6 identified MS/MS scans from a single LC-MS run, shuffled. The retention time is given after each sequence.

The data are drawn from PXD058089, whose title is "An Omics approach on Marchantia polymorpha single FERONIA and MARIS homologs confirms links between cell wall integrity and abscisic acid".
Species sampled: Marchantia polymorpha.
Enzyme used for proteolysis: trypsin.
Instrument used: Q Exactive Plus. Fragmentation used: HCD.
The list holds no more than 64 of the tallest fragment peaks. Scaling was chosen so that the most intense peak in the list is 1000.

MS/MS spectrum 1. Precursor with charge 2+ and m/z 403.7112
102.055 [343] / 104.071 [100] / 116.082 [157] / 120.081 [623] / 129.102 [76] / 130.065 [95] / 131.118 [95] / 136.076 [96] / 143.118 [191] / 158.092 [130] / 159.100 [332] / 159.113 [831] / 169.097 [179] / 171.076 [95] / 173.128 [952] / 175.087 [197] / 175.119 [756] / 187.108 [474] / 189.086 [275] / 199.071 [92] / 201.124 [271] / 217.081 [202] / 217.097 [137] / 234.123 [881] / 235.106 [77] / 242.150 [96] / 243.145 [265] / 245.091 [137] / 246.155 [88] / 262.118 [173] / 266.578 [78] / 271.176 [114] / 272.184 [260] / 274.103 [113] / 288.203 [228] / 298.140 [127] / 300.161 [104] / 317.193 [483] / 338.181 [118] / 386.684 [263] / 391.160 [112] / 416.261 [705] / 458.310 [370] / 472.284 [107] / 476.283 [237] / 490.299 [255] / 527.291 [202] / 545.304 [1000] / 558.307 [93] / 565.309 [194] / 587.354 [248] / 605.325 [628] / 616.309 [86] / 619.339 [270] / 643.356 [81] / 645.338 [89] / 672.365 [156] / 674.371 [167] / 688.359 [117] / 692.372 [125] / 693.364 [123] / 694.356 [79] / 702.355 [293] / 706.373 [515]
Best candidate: NFEVAAR
Conf.: confident, 99%
Explained peaks:
- 102.055: immonium E
- 120.081: immonium F
- 158.092: y1-NH3
- 175.119: y1
- 234.123: a2
- 242.150: internal VAA
- 245.091: b2-NH3
- 246.155: y2
- 262.118: b2
- 317.193: y3
- 391.160: b3
- 416.261: y4
- 527.291: y5-H2O
- 545.304: y5
- 692.372: y6
Retention time: 31.0 min

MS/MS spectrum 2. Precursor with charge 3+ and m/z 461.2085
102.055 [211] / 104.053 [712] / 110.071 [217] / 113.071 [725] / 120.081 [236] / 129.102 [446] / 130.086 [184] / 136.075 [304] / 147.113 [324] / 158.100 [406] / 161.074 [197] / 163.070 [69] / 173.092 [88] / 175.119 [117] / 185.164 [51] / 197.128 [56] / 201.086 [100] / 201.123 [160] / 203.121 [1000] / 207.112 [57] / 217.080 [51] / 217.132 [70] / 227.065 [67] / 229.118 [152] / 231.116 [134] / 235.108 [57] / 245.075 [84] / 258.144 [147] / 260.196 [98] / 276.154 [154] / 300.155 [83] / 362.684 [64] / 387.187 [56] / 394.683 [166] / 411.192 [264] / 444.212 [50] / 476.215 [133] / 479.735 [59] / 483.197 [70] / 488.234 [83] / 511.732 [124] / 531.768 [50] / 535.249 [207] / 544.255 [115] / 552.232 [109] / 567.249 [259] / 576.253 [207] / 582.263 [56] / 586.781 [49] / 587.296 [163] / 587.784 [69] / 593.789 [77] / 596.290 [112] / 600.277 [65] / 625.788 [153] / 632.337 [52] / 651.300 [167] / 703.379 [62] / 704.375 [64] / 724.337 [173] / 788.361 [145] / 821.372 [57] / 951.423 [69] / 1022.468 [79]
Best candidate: MVEAYHVM(+15.99)EEK
Conf.: confident, 99%
Explained peaks:
- 102.055: immonium E
- 104.053: immonium M
- 110.071: immonium H
- 129.102: y1-H2O
- 130.086: y1-NH3
- 136.075: immonium Y
- 147.113: y1
- 173.092: internal EA-CO
- 201.086: internal EA
- 201.123: internal VE-CO
- 203.121: a2
- 207.112: internal AY-CO
- 229.118: internal VE
- 231.116: b2
- 235.108: internal AY
- 258.144: y2-H2O
- 276.154: y2
- 300.155: internal VEA
- 362.684: y6-CH4SO^2
- 387.187: y3-H2O
- 394.683: y6^2
- 444.212: y7-CH4SO^2
- 476.215: y7^2
- 479.735: y8-CH4SO^2
- 488.234: y4-CH4SO
- 511.732: y8^2
- 544.255: y9-CH4SO^2
- 552.232: y4
- 567.249: y9-H2O^2
- 576.253: y9^2
- 593.789: y10-CH4SO^2
- 625.788: y10^2
- 651.300: y5
- 788.361: y6
- 951.423: y7
- 1022.468: y8
Retention time: 32.7 min

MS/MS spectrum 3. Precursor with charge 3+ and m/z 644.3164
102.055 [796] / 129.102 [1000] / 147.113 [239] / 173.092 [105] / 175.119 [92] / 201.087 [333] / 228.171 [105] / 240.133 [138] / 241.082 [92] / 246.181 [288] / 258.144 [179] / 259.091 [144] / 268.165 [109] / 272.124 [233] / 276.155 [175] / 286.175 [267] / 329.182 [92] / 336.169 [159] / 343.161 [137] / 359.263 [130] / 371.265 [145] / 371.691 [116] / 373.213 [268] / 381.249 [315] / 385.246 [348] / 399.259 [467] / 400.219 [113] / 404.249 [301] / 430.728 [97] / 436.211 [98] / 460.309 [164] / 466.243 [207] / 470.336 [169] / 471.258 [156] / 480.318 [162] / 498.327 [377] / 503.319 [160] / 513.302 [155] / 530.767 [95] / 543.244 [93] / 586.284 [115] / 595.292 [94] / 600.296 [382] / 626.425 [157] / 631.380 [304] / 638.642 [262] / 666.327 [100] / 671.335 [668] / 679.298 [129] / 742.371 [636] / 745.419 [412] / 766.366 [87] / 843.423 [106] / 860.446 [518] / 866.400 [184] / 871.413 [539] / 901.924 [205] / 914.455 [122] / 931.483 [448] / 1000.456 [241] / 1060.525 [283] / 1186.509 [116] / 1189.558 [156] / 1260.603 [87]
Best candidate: KAEAAEAAEEADNGAVKEK
Conf.: confident, 99%
Explained peaks:
- 102.055: immonium E
- 129.102: y1-H2O
- 147.113: y1
- 173.092: internal AE-CO
- 201.087: internal AE
- 228.171: internal VK
- 241.082: internal EE-H2O
- 258.144: y2-H2O
- 259.091: internal EE
- 272.124: internal AEA
- 276.155: y2
- 329.182: b3
- 336.169: b7^2
- 343.161: internal AEAA
- 371.691: b8^2
- 373.213: y7^2
- 400.219: b4
- 404.249: y3
- 430.728: y8^2
- 436.211: b9^2
- 466.243: y9^2
- 471.258: b5
- 503.319: y4
- 530.767: y10^2
- 586.284: y11-H2O^2
- 595.292: y11^2
- 600.296: b6
- 631.380: y6
- 638.642: precursor-NH3^3
- 666.327: y13^2
- 671.335: b7
- 679.298: b14^2
- 742.371: b8
- 745.419: y7
- 766.366: y15^2
- 843.423: y8-NH3
- 860.446: y8
- 866.400: y17^2
- 871.413: b9
- 901.924: y18^2
- 914.455: y9-NH3
- 931.483: y9
- 1000.456: b10
- 1060.525: y10
- 1186.509: b12
- 1189.558: y11
- 1260.603: y12
Retention time: 28.6 min

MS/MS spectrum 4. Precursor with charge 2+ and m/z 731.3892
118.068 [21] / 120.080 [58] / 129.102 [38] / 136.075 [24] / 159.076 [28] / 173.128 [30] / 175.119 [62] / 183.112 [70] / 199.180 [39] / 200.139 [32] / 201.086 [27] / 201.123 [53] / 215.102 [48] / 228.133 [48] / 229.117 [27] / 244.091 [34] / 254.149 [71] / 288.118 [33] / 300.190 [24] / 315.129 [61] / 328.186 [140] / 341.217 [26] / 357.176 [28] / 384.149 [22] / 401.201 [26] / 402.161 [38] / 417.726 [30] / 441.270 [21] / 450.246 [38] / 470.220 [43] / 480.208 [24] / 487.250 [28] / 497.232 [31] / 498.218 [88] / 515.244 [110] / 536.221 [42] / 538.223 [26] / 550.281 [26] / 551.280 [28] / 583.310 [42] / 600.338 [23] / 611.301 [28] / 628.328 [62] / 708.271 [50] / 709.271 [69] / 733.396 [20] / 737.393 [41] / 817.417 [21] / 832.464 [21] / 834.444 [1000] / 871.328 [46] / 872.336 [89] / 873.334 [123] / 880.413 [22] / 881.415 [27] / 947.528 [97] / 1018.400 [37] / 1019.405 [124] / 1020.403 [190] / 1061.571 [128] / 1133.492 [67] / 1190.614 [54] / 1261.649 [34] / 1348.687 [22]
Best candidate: ISAENLPSSIQFR
Conf.: confident, 99%
Explained peaks:
- 120.080: immonium F
- 159.076: internal SA
- 173.128: a2
- 175.119: y1
- 183.112: b2-H2O
- 200.139: internal NL-CO
- 201.086: internal AE
- 201.123: b2
- 228.133: internal NL
- 244.091: internal EN
- 254.149: b3-H2O
- 288.118: internal SAE
- 315.129: internal AEN
- 357.176: internal ENL
- 401.201: b4
- 402.161: internal SAEN
- 417.726: y7^2
- 450.246: y3
- 487.250: a5
- 497.232: b5-H2O
- 498.218: b5-NH3
- 515.244: b5
- 600.338: a6
- 611.301: b6-NH3
- 628.328: b6
- 737.393: y6
- 817.417: y7-NH3
- 834.444: y7
- 947.528: y8
- 1061.571: y9
- 1190.614: y10
- 1261.649: y11
- 1348.687: y12
Retention time: 77.2 min

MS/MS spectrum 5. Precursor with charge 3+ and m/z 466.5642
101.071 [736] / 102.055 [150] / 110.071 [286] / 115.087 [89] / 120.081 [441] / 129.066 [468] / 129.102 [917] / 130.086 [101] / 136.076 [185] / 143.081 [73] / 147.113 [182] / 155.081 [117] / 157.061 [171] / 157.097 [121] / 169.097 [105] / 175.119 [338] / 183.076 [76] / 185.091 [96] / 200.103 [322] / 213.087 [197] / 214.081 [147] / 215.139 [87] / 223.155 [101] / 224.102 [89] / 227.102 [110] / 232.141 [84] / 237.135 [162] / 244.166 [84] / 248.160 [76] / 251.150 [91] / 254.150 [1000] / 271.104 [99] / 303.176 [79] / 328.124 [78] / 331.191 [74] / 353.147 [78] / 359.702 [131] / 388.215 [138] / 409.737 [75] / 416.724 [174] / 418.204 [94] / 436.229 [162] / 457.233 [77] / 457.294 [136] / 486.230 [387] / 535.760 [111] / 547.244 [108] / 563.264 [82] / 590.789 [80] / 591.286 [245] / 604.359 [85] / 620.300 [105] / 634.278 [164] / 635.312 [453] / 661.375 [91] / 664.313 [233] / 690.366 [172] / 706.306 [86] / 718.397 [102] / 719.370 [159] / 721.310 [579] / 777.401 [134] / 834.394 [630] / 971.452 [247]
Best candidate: GAAQVHISSENER
Conf.: confident, 99%
Explained peaks:
- 101.071: a2
- 102.055: immonium E
- 110.071: immonium H
- 115.087: internal AA-CO
- 129.066: b2
- 143.081: internal AA
- 175.119: y1
- 200.103: b3
- 223.155: internal HI-CO
- 237.135: internal VH
- 251.150: internal HI
- 418.204: y3
- 436.229: internal AQVH
- 486.230: y8^2
- 535.760: y9^2
- 547.244: y4
- 590.789: y10-H2O^2
- 591.286: y10-NH3^2
- 634.278: y5
- 635.312: y11^2
- 721.310: y6
- 834.394: y7
- 971.452: y8
Retention time: 22.4 min

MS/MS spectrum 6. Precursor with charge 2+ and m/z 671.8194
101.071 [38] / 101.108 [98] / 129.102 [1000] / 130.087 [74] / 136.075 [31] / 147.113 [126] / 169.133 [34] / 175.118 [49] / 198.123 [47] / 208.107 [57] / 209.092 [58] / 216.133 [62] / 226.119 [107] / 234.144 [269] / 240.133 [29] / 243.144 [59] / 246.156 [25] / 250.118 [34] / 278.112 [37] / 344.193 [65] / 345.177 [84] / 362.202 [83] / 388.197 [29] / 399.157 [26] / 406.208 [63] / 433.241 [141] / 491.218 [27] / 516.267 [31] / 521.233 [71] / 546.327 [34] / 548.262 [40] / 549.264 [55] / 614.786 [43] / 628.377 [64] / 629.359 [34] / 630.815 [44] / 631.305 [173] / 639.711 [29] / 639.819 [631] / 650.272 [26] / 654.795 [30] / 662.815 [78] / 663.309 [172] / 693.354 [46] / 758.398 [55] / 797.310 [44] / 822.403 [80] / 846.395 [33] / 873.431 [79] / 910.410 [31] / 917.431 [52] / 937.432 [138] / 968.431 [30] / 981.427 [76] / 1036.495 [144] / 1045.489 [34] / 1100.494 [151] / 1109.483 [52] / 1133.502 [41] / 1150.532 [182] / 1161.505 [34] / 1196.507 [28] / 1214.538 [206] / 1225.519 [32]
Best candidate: KNYDEM(+15.99)LAQSK
Conf.: confident, 99%
Explained peaks:
- 101.071: immonium Q
- 101.108: a1
- 129.102: y1-H2O
- 130.087: y1-NH3
- 136.075: immonium Y
- 147.113: y1
- 216.133: y2-H2O
- 226.119: b2-NH3
- 234.144: y2
- 243.144: b2
- 250.118: internal NY-CO
- 278.112: internal NY
- 344.193: y3-H2O
- 345.177: y3-NH3
- 362.202: y3
- 388.197: b3-H2O
- 399.157: b6^2
- 406.208: b3
- 433.241: y4
- 491.218: b8^2
- 521.233: b4
- 546.327: y5
- 629.359: y6-CH4SO
- 639.819: precursor-CH4SO^2
- 650.272: b5
- 662.815: precursor-H2O^2
- 663.309: precursor-NH3^2
- 693.354: y6
- 758.398: y7-CH4SO
- 797.310: b6
- 822.403: y7
- 846.395: b7-CH4SO
- 873.431: y8-CH4SO
- 910.410: b7
- 917.431: b8-CH4SO
- 937.432: y8
- 981.427: b8
- 1036.495: y9-CH4SO
- 1045.489: b9-CH4SO
- 1100.494: y9
- 1109.483: b9
- 1150.532: y10-CH4SO
- 1196.507: b10
- 1214.538: y10
Retention time: 22.4 min